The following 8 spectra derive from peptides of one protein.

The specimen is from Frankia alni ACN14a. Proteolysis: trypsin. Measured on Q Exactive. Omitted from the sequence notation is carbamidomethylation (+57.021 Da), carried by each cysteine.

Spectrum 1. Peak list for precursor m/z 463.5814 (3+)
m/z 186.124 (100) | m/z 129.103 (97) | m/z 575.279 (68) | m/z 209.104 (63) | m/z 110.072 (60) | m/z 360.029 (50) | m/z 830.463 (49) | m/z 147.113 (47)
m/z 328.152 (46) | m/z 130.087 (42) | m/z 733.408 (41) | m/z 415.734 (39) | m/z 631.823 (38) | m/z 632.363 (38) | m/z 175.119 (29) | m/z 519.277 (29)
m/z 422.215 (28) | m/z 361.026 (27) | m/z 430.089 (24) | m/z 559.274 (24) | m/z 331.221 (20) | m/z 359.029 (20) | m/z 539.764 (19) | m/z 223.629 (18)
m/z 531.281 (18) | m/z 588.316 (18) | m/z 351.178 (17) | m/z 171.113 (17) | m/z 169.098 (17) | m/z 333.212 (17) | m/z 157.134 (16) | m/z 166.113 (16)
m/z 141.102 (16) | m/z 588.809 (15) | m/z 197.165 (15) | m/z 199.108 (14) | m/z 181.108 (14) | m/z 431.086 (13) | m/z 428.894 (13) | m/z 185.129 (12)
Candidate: NVHAHPTLGESVK, near certain
Peaks accounted for:
* 147.113 = y1
* 333.212 = y3
* 519.277 = y5
* 632.363 = y6
* 733.408 = y7
* 830.463 = y8
* 415.734 = y8++
* 588.316 = y11++
* 351.178 = b3
* 422.215 = b4
* 559.274 = b5
* 129.103 = y1-H2O
* 130.087 = y1-NH3
* 186.124 = a2
* 531.281 = a5
* 171.113 = int LG
* 181.108 = int HA-CO
* 199.108 = int PT
* 209.104 = int HA
* 110.072 = immonium H

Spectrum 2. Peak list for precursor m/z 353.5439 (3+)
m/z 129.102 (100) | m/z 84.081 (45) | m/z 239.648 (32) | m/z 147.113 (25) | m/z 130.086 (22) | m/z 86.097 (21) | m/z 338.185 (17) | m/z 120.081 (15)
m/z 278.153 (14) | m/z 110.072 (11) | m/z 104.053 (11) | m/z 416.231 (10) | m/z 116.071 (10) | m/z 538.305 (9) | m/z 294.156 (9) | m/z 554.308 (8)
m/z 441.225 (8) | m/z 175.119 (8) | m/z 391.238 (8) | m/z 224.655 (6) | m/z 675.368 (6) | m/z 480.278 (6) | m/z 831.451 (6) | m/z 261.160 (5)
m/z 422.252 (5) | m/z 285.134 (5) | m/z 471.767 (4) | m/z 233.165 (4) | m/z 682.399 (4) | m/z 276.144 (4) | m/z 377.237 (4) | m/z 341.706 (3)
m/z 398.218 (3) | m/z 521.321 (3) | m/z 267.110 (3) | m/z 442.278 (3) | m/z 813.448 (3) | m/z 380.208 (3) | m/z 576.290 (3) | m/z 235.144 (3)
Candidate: VKGVHFLMK, near certain
Peaks accounted for:
* 147.113 = y1
* 278.153 = y2
* 391.238 = y3
* 538.305 = y4
* 675.368 = y5
* 338.185 = y5++
* 831.451 = y7
* 416.231 = y7++
* 480.278 = y8++
* 521.321 = b5
* 261.160 = b5++
* 129.102 = y1-H2O
* 130.086 = y1-NH3
* 471.767 = y8-NH3++
* 285.134 = int HF
* 294.156 = int GVH
* 398.218 = int HFL
* 422.252 = int KGVH
* 441.225 = int GVHF
* 84.081 = immonium K-NH3
* 86.097 = immonium L/I
* 104.053 = immonium M
* 110.072 = immonium H
* 120.081 = immonium F

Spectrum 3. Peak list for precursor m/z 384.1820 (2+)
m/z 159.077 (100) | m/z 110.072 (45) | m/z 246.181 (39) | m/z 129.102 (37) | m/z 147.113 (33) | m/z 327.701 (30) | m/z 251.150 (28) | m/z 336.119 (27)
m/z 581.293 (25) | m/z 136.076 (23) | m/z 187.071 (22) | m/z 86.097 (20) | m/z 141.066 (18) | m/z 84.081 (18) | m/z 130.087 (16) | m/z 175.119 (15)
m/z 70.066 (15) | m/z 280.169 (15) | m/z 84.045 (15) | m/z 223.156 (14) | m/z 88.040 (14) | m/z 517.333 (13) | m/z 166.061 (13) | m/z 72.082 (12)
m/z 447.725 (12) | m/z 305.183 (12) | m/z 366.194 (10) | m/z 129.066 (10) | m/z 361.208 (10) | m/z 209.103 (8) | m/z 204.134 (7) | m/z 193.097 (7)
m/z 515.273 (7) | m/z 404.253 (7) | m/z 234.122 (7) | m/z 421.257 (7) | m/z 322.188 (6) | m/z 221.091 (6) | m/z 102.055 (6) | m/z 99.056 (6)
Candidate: DAGYDVK, near certain
Peaks accounted for:
* 147.113 = y1
* 246.181 = y2
* 361.208 = y3
* 581.293 = y5
* 187.071 = b2
* 129.102 = y1-H2O
* 130.087 = y1-NH3
* 88.040 = a1
* 159.077 = a2
* 336.119 = int GYD
* 72.082 = immonium V
* 84.081 = immonium K-NH3
* 136.076 = immonium Y

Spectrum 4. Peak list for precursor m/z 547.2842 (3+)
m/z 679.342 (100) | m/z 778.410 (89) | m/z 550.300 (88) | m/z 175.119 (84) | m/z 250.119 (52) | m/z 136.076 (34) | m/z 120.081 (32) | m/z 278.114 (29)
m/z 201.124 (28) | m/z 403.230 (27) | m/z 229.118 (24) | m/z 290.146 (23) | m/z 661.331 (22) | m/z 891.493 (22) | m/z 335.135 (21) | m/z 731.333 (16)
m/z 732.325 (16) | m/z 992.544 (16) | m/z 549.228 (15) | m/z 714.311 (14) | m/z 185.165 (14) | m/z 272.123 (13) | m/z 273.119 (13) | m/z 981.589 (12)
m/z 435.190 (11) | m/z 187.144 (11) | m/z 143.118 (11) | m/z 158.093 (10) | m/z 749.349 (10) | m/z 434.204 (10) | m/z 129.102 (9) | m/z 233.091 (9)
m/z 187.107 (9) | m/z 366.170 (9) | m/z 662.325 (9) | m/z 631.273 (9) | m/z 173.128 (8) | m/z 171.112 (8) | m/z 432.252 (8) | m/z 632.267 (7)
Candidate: NYGVDVTIVEFLDR, near certain
Peaks accounted for:
* 175.119 = y1
* 290.146 = y2
* 403.230 = y3
* 550.300 = y4
* 679.342 = y5
* 778.410 = y6
* 891.493 = y7
* 992.544 = y8
* 278.114 = b2
* 335.135 = b3
* 434.204 = b4
* 549.228 = b5
* 749.349 = b7
* 158.093 = y1-NH3
* 273.119 = y2-NH3
* 661.331 = y5-H2O
* 631.273 = b6-NH3
* 731.333 = b7-H2O
* 732.325 = b7-NH3
* 250.119 = a2
* 173.128 = int VT-CO
* 201.124 = int VT
* 229.118 = int VE
* 272.123 = int GVD
* 435.190 = int YGVD
* 120.081 = immonium F
* 136.076 = immonium Y

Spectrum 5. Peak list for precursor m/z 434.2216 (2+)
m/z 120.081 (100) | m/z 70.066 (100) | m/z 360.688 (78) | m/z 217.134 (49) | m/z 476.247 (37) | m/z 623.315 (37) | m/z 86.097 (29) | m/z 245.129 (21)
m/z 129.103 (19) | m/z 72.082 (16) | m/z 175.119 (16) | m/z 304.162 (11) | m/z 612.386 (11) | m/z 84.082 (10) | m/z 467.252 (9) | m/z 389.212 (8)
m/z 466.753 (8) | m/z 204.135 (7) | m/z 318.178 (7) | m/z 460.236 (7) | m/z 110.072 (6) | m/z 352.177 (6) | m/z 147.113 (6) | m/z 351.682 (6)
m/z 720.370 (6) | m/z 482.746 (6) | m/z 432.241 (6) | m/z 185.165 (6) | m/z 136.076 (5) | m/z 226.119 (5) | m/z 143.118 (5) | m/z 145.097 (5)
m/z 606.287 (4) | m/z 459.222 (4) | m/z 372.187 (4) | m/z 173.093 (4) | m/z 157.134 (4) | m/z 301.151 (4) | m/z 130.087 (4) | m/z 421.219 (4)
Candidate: FPFSANGK, near certain
Peaks accounted for:
* 147.113 = y1
* 204.135 = y2
* 318.178 = y3
* 389.212 = y4
* 476.247 = y5
* 623.315 = y6
* 720.370 = y7
* 360.688 = y7++
* 245.129 = b2
* 129.103 = y1-H2O
* 130.087 = y1-NH3
* 301.151 = y3-NH3
* 372.187 = y4-NH3
* 459.222 = y5-NH3
* 606.287 = y6-NH3
* 351.682 = y7-H2O++
* 352.177 = y7-NH3++
* 217.134 = a2
* 70.066 = immonium P
* 84.082 = immonium K-NH3
* 120.081 = immonium F

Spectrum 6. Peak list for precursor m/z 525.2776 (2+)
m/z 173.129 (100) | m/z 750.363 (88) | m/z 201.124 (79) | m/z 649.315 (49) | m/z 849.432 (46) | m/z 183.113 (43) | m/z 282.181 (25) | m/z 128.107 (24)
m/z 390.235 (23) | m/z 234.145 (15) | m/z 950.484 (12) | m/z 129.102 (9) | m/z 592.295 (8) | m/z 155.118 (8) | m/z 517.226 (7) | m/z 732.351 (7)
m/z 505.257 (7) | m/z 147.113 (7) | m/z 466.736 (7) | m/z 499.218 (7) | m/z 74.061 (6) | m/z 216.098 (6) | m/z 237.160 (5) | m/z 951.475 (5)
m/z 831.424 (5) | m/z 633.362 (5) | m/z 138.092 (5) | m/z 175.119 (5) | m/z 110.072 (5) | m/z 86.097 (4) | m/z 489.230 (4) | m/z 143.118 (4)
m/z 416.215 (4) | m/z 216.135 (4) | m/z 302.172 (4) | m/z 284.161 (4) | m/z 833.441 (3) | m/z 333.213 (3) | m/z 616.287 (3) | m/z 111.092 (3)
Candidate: VTVTGSDGVSK, near certain
Peaks accounted for:
* 147.113 = y1
* 234.145 = y2
* 333.213 = y3
* 390.235 = y4
* 505.257 = y5
* 592.295 = y6
* 649.315 = y7
* 750.363 = y8
* 849.432 = y9
* 950.484 = y10
* 201.124 = b2
* 129.102 = y1-H2O
* 216.135 = y2-H2O
* 732.351 = y8-H2O
* 831.424 = y9-H2O
* 416.215 = y9-H2O++
* 466.736 = y10-H2O++
* 183.113 = b2-H2O
* 282.181 = b3-H2O
* 173.129 = a2
* 284.161 = int TVT-H2O
* 302.172 = int TVT
* 74.061 = immonium T

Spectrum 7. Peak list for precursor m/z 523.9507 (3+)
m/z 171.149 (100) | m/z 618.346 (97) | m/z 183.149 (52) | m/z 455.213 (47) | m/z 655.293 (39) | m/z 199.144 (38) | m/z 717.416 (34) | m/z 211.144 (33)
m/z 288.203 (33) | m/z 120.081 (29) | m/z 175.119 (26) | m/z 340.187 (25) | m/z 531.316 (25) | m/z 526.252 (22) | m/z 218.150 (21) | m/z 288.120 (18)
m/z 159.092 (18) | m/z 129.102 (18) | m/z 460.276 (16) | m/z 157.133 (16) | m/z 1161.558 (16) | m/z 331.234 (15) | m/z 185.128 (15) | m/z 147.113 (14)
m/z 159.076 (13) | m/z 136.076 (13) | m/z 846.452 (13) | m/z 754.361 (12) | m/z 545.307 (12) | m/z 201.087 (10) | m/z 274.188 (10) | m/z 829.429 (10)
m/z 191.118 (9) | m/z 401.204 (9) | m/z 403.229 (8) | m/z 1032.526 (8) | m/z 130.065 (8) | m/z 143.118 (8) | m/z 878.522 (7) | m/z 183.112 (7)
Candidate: VVPLEDAEVSAELAK, near certain
Peaks accounted for:
* 147.113 = y1
* 218.150 = y2
* 331.234 = y3
* 460.276 = y4
* 531.316 = y5
* 618.346 = y6
* 717.416 = y7
* 846.452 = y8
* 1032.526 = y10
* 1161.558 = y11
* 199.144 = b2
* 129.102 = y1-H2O
* 829.429 = y8-NH3
* 171.149 = a2
* 157.133 = int LA-CO
* 159.076 = int SA
* 183.149 = int PL-CO
* 185.128 = int LA
* 201.087 = int AE
* 211.144 = int PL
* 288.120 = int SAE
* 340.187 = int PLE
* 401.204 = int SAEL
* 455.213 = int PLED
* 526.252 = int PLEDA
* 655.293 = int PLEDAE

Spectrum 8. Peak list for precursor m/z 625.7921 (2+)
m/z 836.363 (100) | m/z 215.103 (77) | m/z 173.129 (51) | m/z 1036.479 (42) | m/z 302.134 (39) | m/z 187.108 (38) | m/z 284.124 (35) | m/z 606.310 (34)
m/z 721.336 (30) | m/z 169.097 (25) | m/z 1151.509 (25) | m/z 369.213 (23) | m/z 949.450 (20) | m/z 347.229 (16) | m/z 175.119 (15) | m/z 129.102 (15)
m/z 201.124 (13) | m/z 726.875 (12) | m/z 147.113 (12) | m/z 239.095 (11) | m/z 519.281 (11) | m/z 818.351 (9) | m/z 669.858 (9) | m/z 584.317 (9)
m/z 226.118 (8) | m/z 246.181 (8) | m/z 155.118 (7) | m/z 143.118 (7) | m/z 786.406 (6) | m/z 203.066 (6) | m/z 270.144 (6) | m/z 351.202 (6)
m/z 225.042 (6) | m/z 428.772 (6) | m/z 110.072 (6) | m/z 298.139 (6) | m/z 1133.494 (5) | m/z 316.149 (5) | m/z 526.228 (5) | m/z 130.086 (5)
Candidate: VDSIDDSGDTVK, near certain
Peaks accounted for:
* 147.113 = y1
* 246.181 = y2
* 347.229 = y3
* 519.281 = y5
* 606.310 = y6
* 721.336 = y7
* 836.363 = y8
* 949.450 = y9
* 1036.479 = y10
* 1151.509 = y11
* 215.103 = b2
* 302.134 = b3
* 129.102 = y1-H2O
* 130.086 = y1-NH3
* 818.351 = y8-H2O
* 1133.494 = y11-H2O
* 284.124 = b3-H2O
* 187.108 = a2
* 173.129 = int SI-CO
* 201.124 = int SI
* 203.066 = int DS
* 298.139 = int DSI-H2O
* 316.149 = int DSI

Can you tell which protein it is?
Dihydrolipoyl dehydrogenase (lpd, Q0RJR2).

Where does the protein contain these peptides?
VKGVHFLMK (80-88), NYGVDVTIVEFLDR (178-191), VVPLEDAEVSAELAK (192-206), VDSIDDSGDTVK (221-232), VTVTGSDGVSK (233-243), DAGYDVK (353-359), FPFSANGK (363-370), NVHAHPTLGESVK (425-437).

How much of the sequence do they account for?
The sequence coverage is 89 of 450 residues, equal to 20%.